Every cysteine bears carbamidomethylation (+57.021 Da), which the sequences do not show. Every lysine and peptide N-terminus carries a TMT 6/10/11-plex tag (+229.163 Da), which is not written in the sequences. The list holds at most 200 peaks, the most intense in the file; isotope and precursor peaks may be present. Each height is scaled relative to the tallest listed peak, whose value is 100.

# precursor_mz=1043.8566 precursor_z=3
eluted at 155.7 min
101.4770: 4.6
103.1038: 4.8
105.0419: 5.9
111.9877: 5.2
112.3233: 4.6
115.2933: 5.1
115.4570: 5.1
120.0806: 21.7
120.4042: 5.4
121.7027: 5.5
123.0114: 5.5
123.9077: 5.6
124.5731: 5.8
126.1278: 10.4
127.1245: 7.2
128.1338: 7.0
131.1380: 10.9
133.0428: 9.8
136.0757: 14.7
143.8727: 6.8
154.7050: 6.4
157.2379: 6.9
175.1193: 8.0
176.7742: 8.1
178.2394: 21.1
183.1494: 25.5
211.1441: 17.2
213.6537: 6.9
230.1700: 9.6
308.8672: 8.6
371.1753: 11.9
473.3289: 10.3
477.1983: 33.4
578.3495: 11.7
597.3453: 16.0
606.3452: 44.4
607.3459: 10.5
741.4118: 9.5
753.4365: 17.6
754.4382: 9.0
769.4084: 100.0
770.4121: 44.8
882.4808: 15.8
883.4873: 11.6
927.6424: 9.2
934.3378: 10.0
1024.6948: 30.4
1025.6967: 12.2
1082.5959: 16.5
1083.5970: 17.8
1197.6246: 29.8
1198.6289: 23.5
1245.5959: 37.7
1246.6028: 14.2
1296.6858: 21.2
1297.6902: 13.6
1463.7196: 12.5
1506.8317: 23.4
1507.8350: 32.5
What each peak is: y(1)+ +R = 175.1193, y(5)+ = 597.3453, y(7)+ +GV = 753.4365, y(8)+ +E = 882.4808, y(10)+ +SI = 1082.5959, y(11)+ +D = 1197.6246, y(12)+ +V = 1296.6858, y(14)+ +PI = 1506.8317, b(3)+ +YNV = 606.3452, b(4)+ +Y = 769.4084, b(8)+ = 1245.5959, b(10)+ +FA = 1463.7196, a(3)+ = 578.3495, a(4)+ = 741.4118, internal PI-CO = 183.1494, internal PI = 211.1441, internal CPI = 371.1753, internal PTYD = 477.1983, imm. F = 120.0806, imm. C(cam) = 133.0428, imm. Y = 136.0757, whole tag = 230.1700, reporter = 126.1278, reporter = 127.1245, reporter = 128.1338, reporter = 131.1380, b(3)+ M+1 = 607.3459, y(7)+ M+1 = 754.4382, b(4)+ M+1 = 770.4121, y(8)+ M+1 = 883.4873, y(10)+ M+1 = 1083.5970, y(11)+ M+1 = 1198.6289, b(8)+ M+1 = 1246.6028, y(12)+ M+1 = 1297.6902, y(14)+ M+1 = 1507.8350
Ranked matches:
1. YNVYPTYDFACPIVDSIEGVTHALR - 0.99
Formula: C140[13C]4H214N33[15N]O42S; Calculated mass: 3128.5480 Da; Mass error: -0.0 ppm; Bonds covered: 12 of 24; Protein match: Glutamate--tRNA ligase (EPRS1, A0ABI7W2Q3); Residues: 371-395; Species: Felis catus; Order taken from the database: Y1-V3, P5-D8, F9-A10, P12-I13, S16-I17, G19-V20, T21-L24

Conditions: Taxon: Felis catus. Experimental condition: material: kidney medulla. Cleavage enzyme: trypsin. What were the spectra measured on? Orbitrap Fusion Lumos.